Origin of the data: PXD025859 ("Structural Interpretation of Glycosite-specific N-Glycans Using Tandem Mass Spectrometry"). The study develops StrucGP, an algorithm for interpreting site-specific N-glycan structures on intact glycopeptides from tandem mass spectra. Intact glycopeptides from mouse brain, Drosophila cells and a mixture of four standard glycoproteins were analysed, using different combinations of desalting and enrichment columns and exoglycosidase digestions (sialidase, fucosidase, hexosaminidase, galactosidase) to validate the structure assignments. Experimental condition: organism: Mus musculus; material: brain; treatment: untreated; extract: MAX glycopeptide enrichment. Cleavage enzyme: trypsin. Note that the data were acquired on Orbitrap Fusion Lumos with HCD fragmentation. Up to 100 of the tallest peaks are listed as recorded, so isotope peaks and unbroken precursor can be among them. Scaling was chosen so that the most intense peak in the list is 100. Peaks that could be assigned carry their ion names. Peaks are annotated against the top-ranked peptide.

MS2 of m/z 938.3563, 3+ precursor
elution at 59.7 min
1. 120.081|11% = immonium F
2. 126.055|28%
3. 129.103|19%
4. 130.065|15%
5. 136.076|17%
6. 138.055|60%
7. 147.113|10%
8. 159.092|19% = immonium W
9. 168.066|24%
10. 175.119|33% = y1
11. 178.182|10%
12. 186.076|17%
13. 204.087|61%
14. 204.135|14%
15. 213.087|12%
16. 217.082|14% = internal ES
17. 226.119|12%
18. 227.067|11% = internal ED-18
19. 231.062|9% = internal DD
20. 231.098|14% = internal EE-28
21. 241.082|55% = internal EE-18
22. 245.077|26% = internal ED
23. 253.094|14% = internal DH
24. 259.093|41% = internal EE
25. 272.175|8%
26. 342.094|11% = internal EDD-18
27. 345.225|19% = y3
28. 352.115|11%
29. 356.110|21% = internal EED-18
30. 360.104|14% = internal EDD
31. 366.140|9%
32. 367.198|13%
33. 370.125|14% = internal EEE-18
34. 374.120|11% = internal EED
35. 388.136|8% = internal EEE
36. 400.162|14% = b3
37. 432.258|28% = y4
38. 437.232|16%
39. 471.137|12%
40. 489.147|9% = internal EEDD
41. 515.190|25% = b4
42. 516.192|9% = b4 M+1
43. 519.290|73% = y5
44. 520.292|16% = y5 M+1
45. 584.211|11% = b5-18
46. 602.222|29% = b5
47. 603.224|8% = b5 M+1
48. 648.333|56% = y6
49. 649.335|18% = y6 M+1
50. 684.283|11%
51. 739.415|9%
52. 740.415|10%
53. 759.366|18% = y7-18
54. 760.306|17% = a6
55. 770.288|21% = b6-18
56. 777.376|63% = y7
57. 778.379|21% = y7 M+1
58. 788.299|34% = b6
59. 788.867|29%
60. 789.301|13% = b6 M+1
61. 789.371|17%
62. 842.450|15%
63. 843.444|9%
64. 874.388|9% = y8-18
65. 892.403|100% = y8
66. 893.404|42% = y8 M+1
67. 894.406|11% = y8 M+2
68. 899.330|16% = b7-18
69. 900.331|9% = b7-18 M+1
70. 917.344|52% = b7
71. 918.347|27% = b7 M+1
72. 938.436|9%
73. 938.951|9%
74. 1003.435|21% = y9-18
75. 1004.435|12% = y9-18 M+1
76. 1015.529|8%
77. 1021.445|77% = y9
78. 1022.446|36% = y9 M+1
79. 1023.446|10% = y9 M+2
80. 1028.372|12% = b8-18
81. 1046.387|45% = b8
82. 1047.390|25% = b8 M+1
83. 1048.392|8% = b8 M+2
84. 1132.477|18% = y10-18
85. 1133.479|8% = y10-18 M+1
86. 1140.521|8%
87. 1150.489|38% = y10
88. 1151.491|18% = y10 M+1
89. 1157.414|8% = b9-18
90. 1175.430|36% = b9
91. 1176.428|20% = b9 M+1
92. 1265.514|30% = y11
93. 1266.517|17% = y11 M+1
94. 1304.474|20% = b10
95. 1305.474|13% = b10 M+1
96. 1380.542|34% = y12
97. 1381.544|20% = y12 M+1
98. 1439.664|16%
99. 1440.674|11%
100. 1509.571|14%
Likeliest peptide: FDHDSWEEEEEDDEEDEESSGLR
Confidence in the match: confident, 99%
Mods: none
Formula: C114H157N29O55
Precursor error: +3.2 ppm
Intensity explained: 75%
Bonds covered: 19 of 22
Protein match: Pleckstrin homology domain-containing family G member 5 (Plekhg5, Q66T02)
Position in protein: 363-385
Taxon: Mus musculus
Observed mass: 2812.047 Da
Order not fixed by the main ion series: F1-H3, G21-L22